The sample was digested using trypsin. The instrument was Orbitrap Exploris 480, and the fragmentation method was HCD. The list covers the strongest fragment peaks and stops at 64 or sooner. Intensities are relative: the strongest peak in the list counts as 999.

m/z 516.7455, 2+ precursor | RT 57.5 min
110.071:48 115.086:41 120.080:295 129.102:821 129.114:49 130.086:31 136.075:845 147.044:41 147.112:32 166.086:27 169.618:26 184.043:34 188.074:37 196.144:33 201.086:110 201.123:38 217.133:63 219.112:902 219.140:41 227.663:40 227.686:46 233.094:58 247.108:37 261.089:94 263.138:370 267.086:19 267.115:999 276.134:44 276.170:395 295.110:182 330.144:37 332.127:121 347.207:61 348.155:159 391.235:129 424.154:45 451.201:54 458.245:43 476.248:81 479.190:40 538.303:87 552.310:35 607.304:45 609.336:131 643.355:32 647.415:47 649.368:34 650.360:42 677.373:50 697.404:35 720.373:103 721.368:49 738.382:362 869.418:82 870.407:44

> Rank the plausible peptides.
YMEAFKPF [confident]

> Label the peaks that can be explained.
* 120.08 = Imm-F
* 136.08 = Imm-Y
* 166.09 = y1
* 201.09 = int(EA)
* 219.11 = int(AF)
* 233.09 = int(ME-CO)
* 261.09 = int(ME)
* 263.14 = y2
* 267.12 = a2
* 276.17 = int(FK)
* 295.11 = b2
* 330.14 = int(EAF-H2O)
* 332.13 = int(MEA)
* 347.21 = int(AFK)
* 348.16 = int(EAF)
* 391.24 = y3
* 424.15 = b3
* 476.25 = int(EAFK)
* 538.30 = y4
* 609.34 = y5
* 720.37 = y6-H2O
* 738.38 = y6
* 869.42 = y7

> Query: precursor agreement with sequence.
Using the theoretical m/z of 516.7466, one obtains an error of -2.1 ppm.